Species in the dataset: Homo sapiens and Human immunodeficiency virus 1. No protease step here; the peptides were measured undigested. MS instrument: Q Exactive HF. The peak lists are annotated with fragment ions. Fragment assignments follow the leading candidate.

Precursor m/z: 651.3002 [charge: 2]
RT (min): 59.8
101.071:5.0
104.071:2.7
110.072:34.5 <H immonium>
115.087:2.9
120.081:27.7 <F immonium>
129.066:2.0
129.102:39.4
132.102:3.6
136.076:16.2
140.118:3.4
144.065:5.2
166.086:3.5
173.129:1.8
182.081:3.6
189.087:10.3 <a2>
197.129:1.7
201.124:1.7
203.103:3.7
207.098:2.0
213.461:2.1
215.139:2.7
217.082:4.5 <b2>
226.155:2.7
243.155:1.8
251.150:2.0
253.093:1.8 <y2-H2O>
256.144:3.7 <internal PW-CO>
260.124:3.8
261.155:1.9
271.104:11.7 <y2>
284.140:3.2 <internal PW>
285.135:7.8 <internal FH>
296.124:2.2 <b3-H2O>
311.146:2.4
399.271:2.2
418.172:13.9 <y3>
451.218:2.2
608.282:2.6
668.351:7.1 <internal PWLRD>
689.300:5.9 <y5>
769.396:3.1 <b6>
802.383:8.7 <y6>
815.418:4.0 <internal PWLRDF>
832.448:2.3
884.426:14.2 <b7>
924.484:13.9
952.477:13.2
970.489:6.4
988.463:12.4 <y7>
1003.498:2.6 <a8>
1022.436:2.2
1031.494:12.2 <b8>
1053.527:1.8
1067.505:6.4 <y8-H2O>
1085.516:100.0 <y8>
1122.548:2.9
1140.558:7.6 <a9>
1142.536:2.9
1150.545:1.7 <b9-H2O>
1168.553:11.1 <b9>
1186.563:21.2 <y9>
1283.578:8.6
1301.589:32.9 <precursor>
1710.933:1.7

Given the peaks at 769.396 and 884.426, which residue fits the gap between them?
The gap amounts to 115.030; the matching residue is aspartate (D) at residue mass 115.027.

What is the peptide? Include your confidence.
1) DTPWLRDFHD (99%)